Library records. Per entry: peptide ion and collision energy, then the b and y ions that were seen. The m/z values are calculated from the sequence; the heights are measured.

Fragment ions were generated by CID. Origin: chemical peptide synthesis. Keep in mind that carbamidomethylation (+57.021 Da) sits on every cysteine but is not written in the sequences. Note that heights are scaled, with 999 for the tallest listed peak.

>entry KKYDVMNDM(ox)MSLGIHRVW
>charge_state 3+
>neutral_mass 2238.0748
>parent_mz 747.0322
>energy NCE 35
│ mz │ rel. int. │ label │
│ 257.20 │ 40 │ b2 │
│ 299.17 │ 80 │ y4++ │
│ 304.17 │ 40 │ y2 │
│ 355.71 │ 60 │ y5++ │
│ 384.22 │ 80 │ y6++ │
│ 420.26 │ 40 │ b3 │
│ 440.76 │ 40 │ y7++ │
│ 460.27 │ 280 │ y3 │
│ 484.28 │ 60 │ y8++ │
│ 497.74 │ 20 │ b8++ │
│ 535.29 │ 160 │ b4 │
│ 549.80 │ 60 │ y9++ │
│ 571.25 │ 60 │ b9++ │
│ 597.33 │ 579 │ y4 │
│ 623.32 │ 200 │ y10++ │
│ 634.36 │ 160 │ b5 │
│ 636.77 │ 200 │ b10++ │
│ 680.83 │ 240 │ y11++ │
│ 710.41 │ 220 │ y5 │
│ 736.83 │ 160 │ b12++ │
│ 737.85 │ 220 │ y12++ │
│ 765.40 │ 160 │ b6 │
│ 767.43 │ 799 │ y6 │
│ 803.37 │ 260 │ y13++ │
│ 821.89 │ 320 │ b14++ │
│ 852.90 │ 320 │ y14++ │
│ 879.44 │ 80 │ b7 │
│ 880.52 │ 300 │ y7 │
│ 890.41 │ 360 │ b15++ │
│ 910.42 │ 240 │ y15++ │
│ 967.55 │ 240 │ y8 │
│ 968.47 │ 440 │ b16++ │
│ 991.95 │ 999 │ y16++ │
│ 994.47 │ 200 │ b8 │
│ 1018.00 │ 320 │ b17++ │
│ 1056.00 │ 639 │ y17++ │
│ 1098.59 │ 60 │ y9 │
│ 1141.50 │ 40 │ b9 │
│ 1245.62 │ 20 │ y10 │
│ 1272.54 │ 40 │ b10 │
│ 1360.65 │ 20 │ y11 │

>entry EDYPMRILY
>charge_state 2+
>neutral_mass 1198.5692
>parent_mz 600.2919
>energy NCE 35
│ mz │ rel. int. │ label │
│ 182.08 │ 290 │ y1 │
│ 245.08 │ 110 │ b2 │
│ 295.17 │ 160 │ y2 │
│ 396.73 │ 310 │ y6++ │
│ 408.14 │ 200 │ b3 │
│ 453.21 │ 200 │ b7++ │
│ 478.26 │ 250 │ y7++ │
│ 505.19 │ 60 │ b4 │
│ 509.75 │ 999 │ b8++ │
│ 535.77 │ 20 │ y8++ │
│ 564.35 │ 140 │ y4 │
│ 636.23 │ 20 │ b5 │
│ 695.39 │ 50 │ y5 │
│ 792.33 │ 569 │ b6 │
│ 905.42 │ 210 │ b7 │
│ 955.51 │ 160 │ y7 │
│ 1018.50 │ 809 │ b8 │

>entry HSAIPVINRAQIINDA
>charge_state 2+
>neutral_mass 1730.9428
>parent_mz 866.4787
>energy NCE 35
│ mz │ rel. int. │ label │
│ 296.14 │ 50 │ b3 │
│ 409.22 │ 290 │ b4 │
│ 432.21 │ 20 │ y4 │
│ 545.29 │ 20 │ y5 │
│ 594.34 │ 40 │ b11++ │
│ 605.34 │ 30 │ b6 │
│ 613.85 │ 10 │ y11++ │
│ 650.88 │ 160 │ b12++ │
│ 662.37 │ 30 │ y12++ │
│ 673.35 │ 20 │ y6 │
│ 707.42 │ 250 │ b13++ │
│ 718.42 │ 50 │ b7 │
│ 744.39 │ 30 │ y7 │
│ 754.43 │ 20 │ y14++ │
│ 764.44 │ 160 │ b14++ │
│ 821.95 │ 440 │ b15++ │
│ 832.47 │ 30 │ b8 │
│ 900.49 │ 30 │ y8 │
│ 988.57 │ 30 │ b9 │
│ 1014.53 │ 70 │ y9 │
│ 1059.61 │ 40 │ b10 │
│ 1127.62 │ 60 │ y10 │
│ 1187.66 │ 70 │ b11 │
│ 1226.69 │ 20 │ y11 │
│ 1300.75 │ 60 │ b12 │
│ 1323.74 │ 999 │ y12 │
│ 1413.83 │ 20 │ b13 │
│ 1436.82 │ 70 │ y13 │
│ 1507.86 │ 90 │ y14 │
│ 1594.89 │ 20 │ y15 │

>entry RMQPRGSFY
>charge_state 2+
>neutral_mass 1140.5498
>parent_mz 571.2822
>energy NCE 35
│ mz │ rel. int. │ label │
│ 182.08 │ 200 │ y1 │
│ 288.15 │ 110 │ b2 │
│ 315.16 │ 10 │ y5++ │
│ 329.15 │ 260 │ y2 │
│ 335.18 │ 470 │ b5++ │
│ 363.68 │ 100 │ y6++ │
│ 407.21 │ 270 │ b7++ │
│ 416.18 │ 999 │ y3 │
│ 427.71 │ 30 │ y7++ │
│ 473.20 │ 80 │ y4 │
│ 480.75 │ 829 │ b8++ │
│ 493.23 │ 20 │ y8++ │
│ 513.26 │ 80 │ b4 │
│ 629.30 │ 40 │ y5 │
│ 669.36 │ 140 │ b5 │
│ 726.36 │ 380 │ y6 │
│ 813.41 │ 40 │ b7 │
│ 854.42 │ 280 │ y7 │
│ 960.48 │ 160 │ b8 │
│ 985.46 │ 320 │ y8 │